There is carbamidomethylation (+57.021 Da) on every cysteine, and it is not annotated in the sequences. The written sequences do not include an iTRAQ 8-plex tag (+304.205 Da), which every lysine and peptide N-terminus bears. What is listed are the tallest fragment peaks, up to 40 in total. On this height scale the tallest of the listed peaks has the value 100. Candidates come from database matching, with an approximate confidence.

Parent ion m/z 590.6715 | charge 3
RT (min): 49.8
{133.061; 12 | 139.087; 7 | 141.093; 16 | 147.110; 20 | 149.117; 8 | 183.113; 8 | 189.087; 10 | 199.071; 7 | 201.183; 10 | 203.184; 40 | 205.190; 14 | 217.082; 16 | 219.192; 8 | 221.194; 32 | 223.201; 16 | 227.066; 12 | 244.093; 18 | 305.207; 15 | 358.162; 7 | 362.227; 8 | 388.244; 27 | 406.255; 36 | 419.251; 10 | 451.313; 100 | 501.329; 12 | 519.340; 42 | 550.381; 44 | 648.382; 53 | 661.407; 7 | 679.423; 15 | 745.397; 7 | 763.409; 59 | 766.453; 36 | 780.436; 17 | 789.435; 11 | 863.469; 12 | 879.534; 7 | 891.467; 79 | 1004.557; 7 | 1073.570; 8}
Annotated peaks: y1 at 451.313 | y2 at 550.381 | y3 at 679.423 | y4 at 766.453 | y5 at 879.534 | b1 at 406.255 | b2 at 519.340 | b3 at 648.382 | b4 at 763.409 | b5 at 891.467 | b6 at 1004.557 | y3-18 at 661.407 | b2-18 at 501.329 | b4-18 at 745.397 | b7-18 at 1073.570 | a5 at 863.469 | int SE-28 at 189.087 | int SE-18 at 199.071 | int SE at 217.082 | int DQ at 244.093 | intact tag at 305.207
Possible identities:
1. TLEDQLSEVK - 0.99
Precursor mass error: -5.9 ppm
Backbone bonds with an ion: 9 of 9
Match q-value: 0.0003
Residues the ladder does not order: none

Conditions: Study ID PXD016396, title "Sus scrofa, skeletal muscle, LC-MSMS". Source organism: Sus scrofa domesticus. Recorded for this sample: run type: fraction series; strain: Duroc x Landrace x Large White crossbred; material: longissimus dorsi skeletal muscle; multiplexed diets: control (1.31% lysine), lysine deficiency (0.83% lysine), lysine rescue, pooled reference; fraction: 8. Protein digestion was performed with trypsin. Precursors were fragmented using HCD; instrument: Orbitrap Fusion.